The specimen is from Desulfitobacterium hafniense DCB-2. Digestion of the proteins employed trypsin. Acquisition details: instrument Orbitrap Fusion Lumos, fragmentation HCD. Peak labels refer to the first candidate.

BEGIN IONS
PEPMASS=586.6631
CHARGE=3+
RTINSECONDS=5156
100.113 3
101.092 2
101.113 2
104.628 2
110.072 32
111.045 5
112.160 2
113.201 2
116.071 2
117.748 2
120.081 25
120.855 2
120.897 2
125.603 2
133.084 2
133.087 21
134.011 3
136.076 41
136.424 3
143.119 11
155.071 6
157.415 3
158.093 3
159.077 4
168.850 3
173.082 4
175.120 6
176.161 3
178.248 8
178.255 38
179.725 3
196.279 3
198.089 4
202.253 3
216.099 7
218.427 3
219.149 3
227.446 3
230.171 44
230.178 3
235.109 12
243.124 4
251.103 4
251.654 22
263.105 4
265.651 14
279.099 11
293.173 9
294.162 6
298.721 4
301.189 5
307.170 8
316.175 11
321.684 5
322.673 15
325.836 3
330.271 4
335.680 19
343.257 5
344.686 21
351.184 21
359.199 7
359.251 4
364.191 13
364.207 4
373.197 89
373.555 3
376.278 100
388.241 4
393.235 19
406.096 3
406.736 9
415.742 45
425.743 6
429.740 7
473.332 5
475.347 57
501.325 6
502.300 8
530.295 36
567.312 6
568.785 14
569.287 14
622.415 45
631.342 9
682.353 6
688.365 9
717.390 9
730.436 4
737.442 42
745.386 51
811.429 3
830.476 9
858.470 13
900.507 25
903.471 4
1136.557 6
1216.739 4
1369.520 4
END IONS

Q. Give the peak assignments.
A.
376.278 → y1
475.347 → y2
622.415 → y3
737.442 → y4
900.507 → y5
393.235 → b1
530.295 → b2
265.651 → b2^2
631.342 → b3
316.175 → b3^2
688.365 → b4
344.686 → b4^2
745.386 → b5
373.197 → b5^2
858.470 → b6
429.740 → b6^2
1136.557 → b8
568.785 → b8^2
359.251 → y1-NH3
307.170 → b3-H2O^2
335.680 → b4-H2O^2
364.191 → b5-H2O^2
502.300 → a2
717.390 → a5
830.476 → a6
159.077 → internal TG
198.089 → internal TGG-H2O
216.099 → internal TGG
235.109 → internal DF-CO
251.103 → internal YD-CO
263.105 → internal DF
279.099 → internal YD
110.072 → immonium H
120.081 → immonium F
136.076 → immonium Y
230.171 → tag ion
569.287 → b8^2 13C

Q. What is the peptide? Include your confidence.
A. (tmt)-YHTGGIYDFVK(tmt)
Probability: 0.99

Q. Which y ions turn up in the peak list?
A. y1, y2, y3, y4 and y5.

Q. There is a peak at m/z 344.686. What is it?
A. The ion observed at m/z 344.686 is b4^2. It represents the first 4 residues (YHTG), charge 2+.

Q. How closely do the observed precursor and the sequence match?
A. Expected m/z 586.6591; deviation +6.9 ppm.

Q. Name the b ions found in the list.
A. b1, b2, b3, b4, b5, b6 and b8.